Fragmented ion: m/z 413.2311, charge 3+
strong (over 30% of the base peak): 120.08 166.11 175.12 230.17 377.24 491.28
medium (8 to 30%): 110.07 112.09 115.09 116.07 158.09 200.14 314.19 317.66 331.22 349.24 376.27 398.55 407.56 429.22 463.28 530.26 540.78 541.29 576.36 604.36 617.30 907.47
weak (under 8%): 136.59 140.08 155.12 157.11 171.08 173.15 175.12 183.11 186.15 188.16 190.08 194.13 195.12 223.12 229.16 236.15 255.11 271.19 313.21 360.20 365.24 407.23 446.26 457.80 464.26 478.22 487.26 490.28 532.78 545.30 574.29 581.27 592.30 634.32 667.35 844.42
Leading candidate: (tmt)-FNISTDRR, 99%
Formula: C50[13C]4H89N16[15N]O16; Calculated monoisotopic mass: 1236.6778 Da; Cleavages seen: 5 of 7; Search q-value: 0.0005; Observed mass: 1236.671 Da
Assignments: intact tag = 230.17; b_2 = 491.28; Imm-F = 120.08; y_1 = 175.12; y_2^2 = 166.11; b_1 = 377.24; a_1 = 349.24; y_5-NH3 = 617.30; Imm-R-NH3 = 112.09; y_2-NH3 = 314.19; y_1-NH3 = 158.09; b_6 = 907.47; a_2 = 463.28; b_3 = 604.36; y_4-NH3 = 530.26; y_2 = 331.22; y_3-NH3 = 429.22; a_3 = 576.36; y_1-H2O = 157.11; y_2-H2O = 313.21; prec-H2O^3 = 407.23; y_5 = 634.32; y_7-NH3 = 844.42

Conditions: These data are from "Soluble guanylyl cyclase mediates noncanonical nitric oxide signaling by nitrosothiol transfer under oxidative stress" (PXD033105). Organisms in this study: Mus musculus and Rattus norvegicus. The sample was digested using trypsin. Instrument used: Q Exactive HF.